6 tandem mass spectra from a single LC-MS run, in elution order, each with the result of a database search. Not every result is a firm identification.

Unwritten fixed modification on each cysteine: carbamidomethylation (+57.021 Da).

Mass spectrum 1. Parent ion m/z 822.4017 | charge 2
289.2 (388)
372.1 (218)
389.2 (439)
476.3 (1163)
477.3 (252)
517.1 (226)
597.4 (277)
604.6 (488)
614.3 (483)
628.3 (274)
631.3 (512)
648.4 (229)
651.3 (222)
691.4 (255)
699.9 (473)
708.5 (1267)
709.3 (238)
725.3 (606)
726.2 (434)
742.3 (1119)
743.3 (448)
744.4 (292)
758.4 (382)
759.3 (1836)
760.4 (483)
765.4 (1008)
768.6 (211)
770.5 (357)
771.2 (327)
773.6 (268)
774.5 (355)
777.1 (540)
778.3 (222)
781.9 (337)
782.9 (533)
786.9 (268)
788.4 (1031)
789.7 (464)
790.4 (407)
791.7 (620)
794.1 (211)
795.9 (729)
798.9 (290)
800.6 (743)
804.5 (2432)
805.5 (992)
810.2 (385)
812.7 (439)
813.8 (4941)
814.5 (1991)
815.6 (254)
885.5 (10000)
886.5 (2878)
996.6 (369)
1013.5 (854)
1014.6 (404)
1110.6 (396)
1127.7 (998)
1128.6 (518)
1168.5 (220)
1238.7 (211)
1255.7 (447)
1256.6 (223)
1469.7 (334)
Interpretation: NNCQNQPPSKSTIR - 99%
Chemical formula: C65H110N24O24S
Assignments: 885.5 y8 | 813.8 p-H2O++ | 886.5 y8 iso1 | 759.3 b6 | 708.5 y12++ | 476.3 y4 | 742.3 b6-NH3 | 788.4 y7 | 765.4 y13++ | 1127.7 y10 | 1013.5 y9 | 1128.6 y10 iso1 | 631.3 b5 | 614.3 b5-NH3 | 760.4 b6 iso1 | 743.3 b6-NH3 iso1 | 1014.6 y9 iso1 | 1110.6 y10-NH3 | 996.6 y9-NH3 | 770.5 y7-H2O | 1469.7 b13 | 691.4 y6 | 477.3 y4 iso1 | 517.1 b4 | 1168.5 b10 | 372.1 b3-NH3

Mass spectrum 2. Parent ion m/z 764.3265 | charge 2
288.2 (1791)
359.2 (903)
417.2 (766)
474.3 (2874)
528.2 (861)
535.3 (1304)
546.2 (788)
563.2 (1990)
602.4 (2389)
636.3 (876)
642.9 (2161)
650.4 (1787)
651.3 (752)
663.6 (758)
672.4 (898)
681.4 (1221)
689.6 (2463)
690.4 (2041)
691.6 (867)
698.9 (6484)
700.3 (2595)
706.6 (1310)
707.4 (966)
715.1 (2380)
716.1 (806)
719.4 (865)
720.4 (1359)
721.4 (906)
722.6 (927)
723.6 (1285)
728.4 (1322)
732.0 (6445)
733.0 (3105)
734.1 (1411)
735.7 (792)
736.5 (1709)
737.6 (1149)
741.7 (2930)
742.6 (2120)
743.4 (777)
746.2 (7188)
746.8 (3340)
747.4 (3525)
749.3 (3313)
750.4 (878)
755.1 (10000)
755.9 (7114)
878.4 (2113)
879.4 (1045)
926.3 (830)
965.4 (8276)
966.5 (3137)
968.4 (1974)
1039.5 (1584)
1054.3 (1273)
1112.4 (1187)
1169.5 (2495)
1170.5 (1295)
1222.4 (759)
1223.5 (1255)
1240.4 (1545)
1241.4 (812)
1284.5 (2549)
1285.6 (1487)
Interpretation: DQDGFSEM[Oxidation]QGERL - 99%
Chemical formula: C61H94N18O26S
Specificity: one end was not made by the enzyme
Assignments: 755.1 p-H2O++ | 965.4 y8 | 698.9 b12++ | 749.3 y6 | 966.5 y8 iso1 | 474.3 y4 | 1284.5 y11 | 1169.5 y10 | 602.4 y5 | 642.9 y11++ | 878.4 y7 | 563.2 b5 | 288.2 y2 | 1240.4 b11 | 1285.6 y11 iso1 | 1170.5 y10 iso1 | 1054.3 b9 | 1223.5 b11-NH3 | 1112.4 y9 | 879.4 y7 iso1 | 359.2 b3 | 750.4 y6 iso1 | 926.3 b8 | 1241.4 b11 iso1 | 546.2 b5-NH3 | 417.2 y3 | 1222.4 b11-H2O

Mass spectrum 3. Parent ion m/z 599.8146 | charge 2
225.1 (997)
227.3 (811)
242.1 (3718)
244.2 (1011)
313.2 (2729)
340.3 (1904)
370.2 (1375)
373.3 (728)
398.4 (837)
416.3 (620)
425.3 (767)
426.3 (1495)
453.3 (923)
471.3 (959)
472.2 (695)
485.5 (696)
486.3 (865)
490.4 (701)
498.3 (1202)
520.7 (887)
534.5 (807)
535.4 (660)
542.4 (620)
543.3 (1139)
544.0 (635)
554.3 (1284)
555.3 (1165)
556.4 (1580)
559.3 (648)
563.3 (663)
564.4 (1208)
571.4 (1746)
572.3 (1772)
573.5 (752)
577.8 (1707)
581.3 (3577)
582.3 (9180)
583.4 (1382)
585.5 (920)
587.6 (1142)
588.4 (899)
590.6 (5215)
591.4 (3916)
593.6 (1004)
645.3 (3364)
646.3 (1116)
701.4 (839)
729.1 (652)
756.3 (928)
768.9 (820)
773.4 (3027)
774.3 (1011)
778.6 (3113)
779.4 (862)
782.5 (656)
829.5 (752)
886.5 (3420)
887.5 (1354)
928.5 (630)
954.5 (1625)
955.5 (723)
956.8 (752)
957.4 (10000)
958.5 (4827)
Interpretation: LQALQFQVDH - 99%
Chemical formula: C54H83N15O16
Specificity: one end was not made by the enzyme
Assignments: 957.4 y8 | 590.6 p-H2O++ | 958.5 y8 iso1 | 242.1 b2 | 886.5 y7 | 645.3 y5 | 773.4 y6 | 313.2 b3 | 426.3 b4 | 370.2 y3 | 887.5 y7 iso1 | 554.3 b5 | 498.3 y4 | 543.3 y9++ | 646.3 y5 iso1 | 774.3 y6 iso1 | 225.1 b2-NH3 | 756.3 y6-NH3 | 701.4 b6 | 398.4 a4 | 829.5 b7 | 928.5 b8

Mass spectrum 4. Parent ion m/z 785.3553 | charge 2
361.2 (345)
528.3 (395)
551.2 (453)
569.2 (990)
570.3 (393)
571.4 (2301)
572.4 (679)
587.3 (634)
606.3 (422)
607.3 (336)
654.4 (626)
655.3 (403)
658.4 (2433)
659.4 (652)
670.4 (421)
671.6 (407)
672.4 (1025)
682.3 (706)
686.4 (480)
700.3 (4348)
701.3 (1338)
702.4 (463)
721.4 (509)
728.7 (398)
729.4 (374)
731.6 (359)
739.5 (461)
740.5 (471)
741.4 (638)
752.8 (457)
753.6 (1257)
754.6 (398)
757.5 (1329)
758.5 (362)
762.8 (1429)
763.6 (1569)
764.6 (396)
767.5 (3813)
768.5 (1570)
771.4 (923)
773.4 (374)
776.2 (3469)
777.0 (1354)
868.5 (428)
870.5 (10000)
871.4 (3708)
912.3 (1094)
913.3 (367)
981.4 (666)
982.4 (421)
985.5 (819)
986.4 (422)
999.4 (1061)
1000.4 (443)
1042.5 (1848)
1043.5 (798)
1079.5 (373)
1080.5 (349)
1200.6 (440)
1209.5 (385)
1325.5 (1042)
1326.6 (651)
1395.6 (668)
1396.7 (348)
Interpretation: LMDGE[Dehydrated]GDPDSPLWR - 45%; or LMD[Dehydrated]GEGDPDSPLWR - 40%
Localization is not certain.
Assignments, taking the likeliest candidate: 870.5 y7 | 700.3 b7 | 871.4 y7 iso1 | 776.2 p-H2O++ | 658.4 y5 | 571.4 y4 | 1042.5 y9 | 701.3 b7 iso1 | 912.3 b9 | 999.4 b10 | 1325.5 y12 | 985.5 y8 | 1043.5 y9 iso1 | 682.3 b7-H2O | 572.4 y4 iso1 | 1395.6 b13 | 981.4 b10-H2O | 659.4 y5 iso1 | 1326.6 y12 iso1 | 1000.4 b10 iso1 | 986.4 y8 iso1 | 982.4 b10-H2O iso1 | 528.3 b5 | 1209.5 b12 | 773.4 y6 | 913.3 b9 iso1 | 1396.7 b13 iso1 | 361.2 y2

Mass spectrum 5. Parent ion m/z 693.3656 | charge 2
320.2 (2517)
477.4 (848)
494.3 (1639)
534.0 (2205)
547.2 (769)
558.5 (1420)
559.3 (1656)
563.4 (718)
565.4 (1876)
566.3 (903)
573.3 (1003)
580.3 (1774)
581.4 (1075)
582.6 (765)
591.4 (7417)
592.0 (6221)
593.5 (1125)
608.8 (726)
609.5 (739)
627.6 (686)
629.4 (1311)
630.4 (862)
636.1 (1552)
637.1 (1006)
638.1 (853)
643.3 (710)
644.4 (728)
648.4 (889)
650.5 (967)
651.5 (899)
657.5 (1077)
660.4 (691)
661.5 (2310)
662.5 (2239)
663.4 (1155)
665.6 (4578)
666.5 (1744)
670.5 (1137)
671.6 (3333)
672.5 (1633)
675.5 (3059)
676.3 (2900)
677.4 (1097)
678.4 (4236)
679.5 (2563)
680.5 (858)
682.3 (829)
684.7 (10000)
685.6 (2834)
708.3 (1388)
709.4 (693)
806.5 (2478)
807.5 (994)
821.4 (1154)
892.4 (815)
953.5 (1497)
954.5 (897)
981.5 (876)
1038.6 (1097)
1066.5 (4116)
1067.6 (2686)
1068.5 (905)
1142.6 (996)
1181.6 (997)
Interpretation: DKHLALQFIDW - 99%
Chemical formula: C66H96N16O17
Specificity: one end was not made by the enzyme
Assignments: 684.7 p-H2O++ | 591.4 b10++ | 678.4 b6 | 1066.5 b9 | 1067.6 b9 iso1 | 320.2 y2 | 806.5 b7 | 565.4 b5 | 580.3 y4 | 494.3 b4 | 636.1 y10++ | 953.5 b8 | 708.3 y5 | 821.4 y6 | 1181.6 b10 | 1142.6 y9 | 807.5 b7 iso1 | 566.3 b5 iso1 | 954.5 b8 iso1 | 892.4 y7 | 547.2 b5-H2O | 709.4 y5 iso1 | 660.4 b6-H2O

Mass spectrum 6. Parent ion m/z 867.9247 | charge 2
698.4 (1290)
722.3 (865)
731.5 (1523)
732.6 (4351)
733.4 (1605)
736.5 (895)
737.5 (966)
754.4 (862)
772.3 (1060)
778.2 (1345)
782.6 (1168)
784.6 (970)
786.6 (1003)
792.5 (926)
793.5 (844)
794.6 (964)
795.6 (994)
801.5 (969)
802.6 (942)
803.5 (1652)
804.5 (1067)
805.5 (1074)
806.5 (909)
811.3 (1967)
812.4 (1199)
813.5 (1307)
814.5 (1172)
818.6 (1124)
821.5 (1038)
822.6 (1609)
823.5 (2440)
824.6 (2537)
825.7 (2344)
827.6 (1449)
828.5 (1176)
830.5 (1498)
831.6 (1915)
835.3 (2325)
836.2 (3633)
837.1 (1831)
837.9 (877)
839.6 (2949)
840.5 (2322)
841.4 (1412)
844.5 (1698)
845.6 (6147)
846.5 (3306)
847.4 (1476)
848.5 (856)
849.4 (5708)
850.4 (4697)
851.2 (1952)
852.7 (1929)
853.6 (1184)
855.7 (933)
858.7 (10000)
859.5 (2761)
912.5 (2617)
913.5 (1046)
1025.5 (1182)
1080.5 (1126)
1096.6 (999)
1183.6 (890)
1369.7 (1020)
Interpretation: FW[Dioxidation]DASAITLQM[Oxidation]LYK - 85%
Chemical formula: C80H119N17O24S
Assignments: 858.7 p-H2O++ | 912.5 y7 | 811.3 y6 | 698.4 y5 | 812.4 y6 iso1 | 1025.5 y8 | 913.5 y7 iso1 | 1369.7 y12 | 1096.6 y9 | 1183.6 y10

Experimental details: Sample conditions: run type: standard; material: synthetic tryptic peptide pool. Acquisition details: instrument Orbitrap Fusion ETD, fragmentation CID. Expect fragment mass errors of up to 0.5 m/z. These are synthetic peptides, not a digest.